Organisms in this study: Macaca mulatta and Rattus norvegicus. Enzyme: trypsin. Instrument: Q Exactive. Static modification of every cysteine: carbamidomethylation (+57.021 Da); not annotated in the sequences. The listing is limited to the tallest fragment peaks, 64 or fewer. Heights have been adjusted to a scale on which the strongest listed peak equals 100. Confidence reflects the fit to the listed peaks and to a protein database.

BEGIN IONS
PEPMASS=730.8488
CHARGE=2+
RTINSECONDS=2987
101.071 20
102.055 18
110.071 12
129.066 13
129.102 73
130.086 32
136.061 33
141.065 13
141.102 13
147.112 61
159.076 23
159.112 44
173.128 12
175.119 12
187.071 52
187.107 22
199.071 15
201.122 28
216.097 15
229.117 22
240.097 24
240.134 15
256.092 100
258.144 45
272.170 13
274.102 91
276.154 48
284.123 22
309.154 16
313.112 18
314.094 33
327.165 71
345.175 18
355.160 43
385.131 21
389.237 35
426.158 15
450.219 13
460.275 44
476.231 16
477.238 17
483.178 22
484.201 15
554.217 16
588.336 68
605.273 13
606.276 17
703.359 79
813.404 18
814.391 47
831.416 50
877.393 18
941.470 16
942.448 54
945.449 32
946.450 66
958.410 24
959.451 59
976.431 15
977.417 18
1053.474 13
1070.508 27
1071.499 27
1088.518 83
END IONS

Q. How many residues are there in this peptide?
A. Length: 14 residues.

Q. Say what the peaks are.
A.
256.092  b3-H2O
274.102  b3
1088.518  y10
703.359  y7
129.102  y1-H2O
588.336  y6
147.112  y1
942.448  y9-NH3
187.071  b2
831.416  y8
276.154  y2
814.391  y8-NH3
258.144  y2-H2O
159.112  int SV-CO
460.275  y4
355.160  b4-H2O
389.237  y3
130.086  y1-NH3
201.122  int VE-CO
1070.508  y10-H2O
1071.499  y10-NH3
159.076  a2
229.117  int VE
187.107  int SV
101.071  imm(Q)
102.055  imm(E)
813.404  y8-H2O
941.470  y9-H2O
484.201  b5-H2O
129.066  int GA

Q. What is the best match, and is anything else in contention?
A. ADSVEQQDGAALEK
Chance of being right: 99%

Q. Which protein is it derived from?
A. Microtubule-associated protein 1A (Map1a, P34926, Rattus norvegicus), residues 1572 to 1585; it is shared, with other genes numbering 1.

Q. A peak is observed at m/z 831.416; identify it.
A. Ion y8 is the peak at m/z 831.416: the last 8 residues (QDGAALEK), charge 1+.